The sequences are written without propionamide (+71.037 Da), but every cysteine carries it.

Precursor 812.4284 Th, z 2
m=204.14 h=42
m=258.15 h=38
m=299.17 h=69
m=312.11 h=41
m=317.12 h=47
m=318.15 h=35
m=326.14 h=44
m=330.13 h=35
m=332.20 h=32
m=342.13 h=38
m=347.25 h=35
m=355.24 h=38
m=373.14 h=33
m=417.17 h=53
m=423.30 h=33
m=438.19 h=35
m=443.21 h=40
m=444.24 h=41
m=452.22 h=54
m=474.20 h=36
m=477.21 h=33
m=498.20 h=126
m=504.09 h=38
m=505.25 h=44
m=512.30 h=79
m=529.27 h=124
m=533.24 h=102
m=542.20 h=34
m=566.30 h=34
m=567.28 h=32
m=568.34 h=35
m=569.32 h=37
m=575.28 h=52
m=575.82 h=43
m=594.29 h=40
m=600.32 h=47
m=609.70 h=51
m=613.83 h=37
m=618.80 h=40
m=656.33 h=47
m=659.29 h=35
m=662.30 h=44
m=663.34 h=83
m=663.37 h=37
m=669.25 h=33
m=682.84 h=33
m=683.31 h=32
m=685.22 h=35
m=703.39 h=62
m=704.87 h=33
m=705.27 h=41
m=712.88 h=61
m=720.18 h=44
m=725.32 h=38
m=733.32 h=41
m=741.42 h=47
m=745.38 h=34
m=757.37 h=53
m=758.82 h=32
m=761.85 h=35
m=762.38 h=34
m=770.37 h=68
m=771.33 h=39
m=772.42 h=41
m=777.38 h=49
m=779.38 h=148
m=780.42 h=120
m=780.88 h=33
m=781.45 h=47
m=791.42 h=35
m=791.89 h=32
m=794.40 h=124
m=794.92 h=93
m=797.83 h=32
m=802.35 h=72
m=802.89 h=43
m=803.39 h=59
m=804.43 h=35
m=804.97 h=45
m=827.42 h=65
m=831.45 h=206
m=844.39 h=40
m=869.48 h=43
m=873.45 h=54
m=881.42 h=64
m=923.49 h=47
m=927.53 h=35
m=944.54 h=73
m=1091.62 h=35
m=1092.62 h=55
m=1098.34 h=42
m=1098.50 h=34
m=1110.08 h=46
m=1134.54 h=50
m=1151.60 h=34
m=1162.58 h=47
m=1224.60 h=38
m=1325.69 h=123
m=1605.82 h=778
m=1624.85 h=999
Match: QAVSM[Oxidation]FLGAVEEAKK
Conf.: good
Modifications: oxidation on M5; Molecular formula: C71H118N18O23S; Explained intensity: 15%; Bond coverage: 6 of 14; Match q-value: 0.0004; Protein match: Alpha-aminoadipic semialdehyde dehydrogenase (ALDH7A1, P49419); Residues: 376-390; Order taken from the database: Q1-A2, S4-M5, G8-A9, V10-K15
Labelled peaks: 703.39: y(6) | 831.45: y(8) | 944.54: y(9) | 1091.62: y(10) | 1325.69: y(12) | 663.34: y(12)²⁺ | 712.88: y(13)²⁺ | 299.17: b(3) | 533.24: b(5) | 927.53: y(9)-NH3 | 662.30: b(6)-H2O | 780.42: p-CH4SO²⁺

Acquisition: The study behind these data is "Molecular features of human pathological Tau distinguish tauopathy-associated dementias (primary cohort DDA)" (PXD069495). The sample was obtained from Homo sapiens. Sample conditions: material: cerebral cortex; clinical group: Alzheimer disease; extract: sarkosyl-insoluble fraction. Cleavage enzyme: trypsin. The instrument was timsTOF Pro.